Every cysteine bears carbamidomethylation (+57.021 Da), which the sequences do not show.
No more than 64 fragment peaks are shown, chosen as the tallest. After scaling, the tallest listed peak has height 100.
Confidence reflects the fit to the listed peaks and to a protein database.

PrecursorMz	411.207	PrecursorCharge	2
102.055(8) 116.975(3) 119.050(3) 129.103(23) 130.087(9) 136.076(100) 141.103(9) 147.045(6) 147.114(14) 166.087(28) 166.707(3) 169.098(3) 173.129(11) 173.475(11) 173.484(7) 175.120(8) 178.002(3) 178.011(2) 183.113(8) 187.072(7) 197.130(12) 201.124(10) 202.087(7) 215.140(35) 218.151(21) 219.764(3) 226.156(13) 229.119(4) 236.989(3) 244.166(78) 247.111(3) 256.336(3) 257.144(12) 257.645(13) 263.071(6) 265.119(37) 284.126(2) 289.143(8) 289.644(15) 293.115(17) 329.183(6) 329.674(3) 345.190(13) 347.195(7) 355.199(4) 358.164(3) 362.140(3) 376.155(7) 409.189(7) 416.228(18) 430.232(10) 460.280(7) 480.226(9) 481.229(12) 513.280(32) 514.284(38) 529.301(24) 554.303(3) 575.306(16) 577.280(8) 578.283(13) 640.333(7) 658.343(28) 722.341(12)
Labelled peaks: 147.114 = y1; 218.151 = y2; 347.195 = y3; 460.280 = y4; 575.306 = y5; 722.341 = y6; 247.111 = b2; 362.140 = b3; 129.103 = y1-18; 130.087 = y1-17; 201.124 = y2-17; 329.183 = y3-18; 658.343 = y6-64; 183.113 = b2-64; 102.055 = imm. E
Shortlist:
- VM(ox)DIEAK: good, 90%
Formula: C34H60N8O13S; Share of listed intensity explained: 21%; Protein match: Small ribosomal subunit protein uS15 (rpsO, Q72ER5); Precursor neutral mass: 820.399 Da

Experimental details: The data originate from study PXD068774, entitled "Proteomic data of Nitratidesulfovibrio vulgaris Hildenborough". The material is from Nitratidesulfovibrio vulgaris str. Hildenborough. Recorded for this sample: strain: Hildenborough DSM 644; material: whole cell pellet; treatment: no sulfamethoxazole; dose: 0 µM; medium: hydrogen, acetate, sulfate; time: day 31, late stationary phase; extract: tryptic digest of crude extract. Proteins were proteolysed with trypsin. Peptides were fragmented with HCD and the spectra were recorded on Orbitrap Fusion.